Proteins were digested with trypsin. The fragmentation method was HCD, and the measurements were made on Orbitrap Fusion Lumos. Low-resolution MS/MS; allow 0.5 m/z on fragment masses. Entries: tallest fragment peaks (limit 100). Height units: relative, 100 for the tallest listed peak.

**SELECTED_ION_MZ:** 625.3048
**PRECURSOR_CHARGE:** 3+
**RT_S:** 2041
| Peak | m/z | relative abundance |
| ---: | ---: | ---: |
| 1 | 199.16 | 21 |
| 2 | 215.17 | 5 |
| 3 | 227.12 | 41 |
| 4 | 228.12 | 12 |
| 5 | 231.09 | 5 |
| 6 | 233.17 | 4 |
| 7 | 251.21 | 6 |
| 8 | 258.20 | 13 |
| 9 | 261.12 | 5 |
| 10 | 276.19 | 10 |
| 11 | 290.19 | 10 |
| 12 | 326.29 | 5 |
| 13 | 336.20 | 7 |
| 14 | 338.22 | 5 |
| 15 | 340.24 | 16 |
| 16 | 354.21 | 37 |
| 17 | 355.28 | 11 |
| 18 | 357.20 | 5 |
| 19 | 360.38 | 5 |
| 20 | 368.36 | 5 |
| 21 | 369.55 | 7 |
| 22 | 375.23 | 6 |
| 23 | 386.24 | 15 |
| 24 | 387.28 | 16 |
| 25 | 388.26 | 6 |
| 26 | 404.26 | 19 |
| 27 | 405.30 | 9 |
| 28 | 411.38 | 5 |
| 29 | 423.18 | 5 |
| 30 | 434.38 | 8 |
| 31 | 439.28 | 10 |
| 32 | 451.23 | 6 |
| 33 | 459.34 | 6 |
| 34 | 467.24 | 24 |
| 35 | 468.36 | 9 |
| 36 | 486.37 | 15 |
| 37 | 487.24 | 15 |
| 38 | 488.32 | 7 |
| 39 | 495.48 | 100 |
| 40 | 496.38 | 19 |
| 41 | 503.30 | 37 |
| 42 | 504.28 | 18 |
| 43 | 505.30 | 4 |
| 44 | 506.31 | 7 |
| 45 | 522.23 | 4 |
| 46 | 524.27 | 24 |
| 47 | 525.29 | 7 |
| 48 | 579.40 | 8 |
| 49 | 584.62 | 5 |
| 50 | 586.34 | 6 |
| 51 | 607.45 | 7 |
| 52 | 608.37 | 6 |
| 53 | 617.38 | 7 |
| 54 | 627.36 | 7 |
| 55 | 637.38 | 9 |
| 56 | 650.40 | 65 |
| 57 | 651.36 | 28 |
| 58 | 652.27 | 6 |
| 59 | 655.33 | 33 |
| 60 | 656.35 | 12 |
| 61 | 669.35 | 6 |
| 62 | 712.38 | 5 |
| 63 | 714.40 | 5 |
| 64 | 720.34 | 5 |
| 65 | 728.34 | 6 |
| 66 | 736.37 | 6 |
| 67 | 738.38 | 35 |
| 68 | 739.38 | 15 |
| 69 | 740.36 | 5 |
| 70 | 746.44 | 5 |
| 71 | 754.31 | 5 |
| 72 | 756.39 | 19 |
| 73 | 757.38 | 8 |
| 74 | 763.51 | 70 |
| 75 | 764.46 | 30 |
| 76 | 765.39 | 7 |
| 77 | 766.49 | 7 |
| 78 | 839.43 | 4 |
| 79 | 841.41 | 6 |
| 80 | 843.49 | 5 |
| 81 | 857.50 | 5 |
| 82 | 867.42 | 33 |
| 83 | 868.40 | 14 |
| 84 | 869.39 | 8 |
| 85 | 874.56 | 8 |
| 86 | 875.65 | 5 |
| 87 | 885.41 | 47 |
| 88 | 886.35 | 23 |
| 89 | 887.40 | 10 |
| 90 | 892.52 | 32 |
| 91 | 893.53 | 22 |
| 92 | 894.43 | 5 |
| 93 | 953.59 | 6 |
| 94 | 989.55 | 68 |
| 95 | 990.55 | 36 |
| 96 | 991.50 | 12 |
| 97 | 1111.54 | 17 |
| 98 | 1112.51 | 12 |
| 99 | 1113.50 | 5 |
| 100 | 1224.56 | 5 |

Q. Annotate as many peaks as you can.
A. 276.19 y2 +EK | 404.26 y3 +Q | 503.30 y4 +V | 650.40 y5 +F | 763.51 y6 +L | 892.52 y7 +E | 989.55 y8 +P | 495.48 y8++ | 354.21 b3 +TDH | 467.24 b4 +L | 524.27 b5 +G | 655.33 b6 +M | 756.39 b7 +T | 885.41 b8 +E | 1111.54 b10 +PE | 1224.56 b11 +L | 258.20 y2-H2O | 386.24 y3-H2O | 387.28 y3-NH3 | 746.44 y6-NH3 | 874.56 y7-H2O | 199.16 b2-H2O | 336.20 b3-H2O | 506.31 b5-H2O | 637.38 b6-H2O | 738.38 b7-H2O | 867.42 b8-H2O | 434.38 b8-H2O++ | 439.28 a4 | 627.36 a6 | 486.37 y8-H2O++ or y4-NH3 | 355.28 b3 13C | 388.26 y3-NH3 13C | 468.36 b4 13C | 525.29 b5 13C | 651.36 y5 13C | 656.35 b6 13C | 739.38 b7-H2O 13C | 757.38 b7 13C | 764.46 y6 13C | 868.40 b8-H2O 13C | 875.65 y7-H2O 13C | 886.35 b8 13C | 893.53 y7 13C | 990.55 y8 13C | 1112.51 b10 13C

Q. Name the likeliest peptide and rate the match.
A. TDHLGMTEPELFVQEK
Confidence: confident

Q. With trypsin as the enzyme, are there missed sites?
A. No, none.

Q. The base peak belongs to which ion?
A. The ion y8++ gives the peak at m/z 495.48; it corresponds to the last 8 residues (PELFVQEK), charge 2+.